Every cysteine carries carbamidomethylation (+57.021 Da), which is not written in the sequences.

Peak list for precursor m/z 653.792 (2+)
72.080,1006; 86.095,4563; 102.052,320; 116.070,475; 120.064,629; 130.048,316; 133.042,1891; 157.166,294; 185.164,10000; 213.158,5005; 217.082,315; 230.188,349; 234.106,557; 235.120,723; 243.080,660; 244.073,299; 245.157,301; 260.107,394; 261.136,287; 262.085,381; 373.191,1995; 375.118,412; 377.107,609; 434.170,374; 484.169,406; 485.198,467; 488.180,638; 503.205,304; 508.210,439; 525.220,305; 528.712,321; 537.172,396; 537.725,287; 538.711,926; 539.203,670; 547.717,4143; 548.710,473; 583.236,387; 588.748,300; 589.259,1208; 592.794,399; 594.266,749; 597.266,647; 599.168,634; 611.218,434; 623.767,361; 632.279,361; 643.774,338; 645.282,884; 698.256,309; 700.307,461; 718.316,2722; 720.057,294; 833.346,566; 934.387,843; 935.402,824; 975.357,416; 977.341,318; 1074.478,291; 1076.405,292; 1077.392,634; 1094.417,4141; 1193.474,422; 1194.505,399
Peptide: IVCTDPHSYNT
Estimated confidence: 99%
Modified residues: only the fixed ones | Molecular formula: C55H83N15O20S | Matched intensity: 75% | Cleavages seen: 7 of 10 | Source protein: 4Fe-4S dicluster domain-containing protein (hdrD, I3R150) | Residues: 516-526 | Species: Haloferax mediterranei
Peaks accounted for:
- y1, 120.064
- y2, 234.106
- y6, 718.316
- y7, 833.346
- y8, 934.387
- y9, 1094.417
- y9²⁺, 547.717
- y10, 1193.474
- b2, 213.158
- b3, 373.191
- b5, 589.259
- b10²⁺, 594.266
- y2-NH3, 217.082
- y6-H2O, 700.307
- y9-H2O, 1076.405
- y9-NH3, 1077.392
- y9-H2O²⁺, 538.711
- y9-NH3²⁺, 539.203
- a2, 185.164
- prec-NH3²⁺, 645.282
- int PH, 235.120
- int CT-H2O, 244.073
- int VC, 260.107
- int CT, 262.085
- V immonium, 72.080
- L/I immonium, 86.095
- C(cam) immonium, 133.042

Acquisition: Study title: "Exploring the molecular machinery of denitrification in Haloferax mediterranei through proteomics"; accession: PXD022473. Sample source (organism): Haloferax mediterranei ATCC 33500. The proteins had been digested by trypsin. Acquired with CID fragmentation.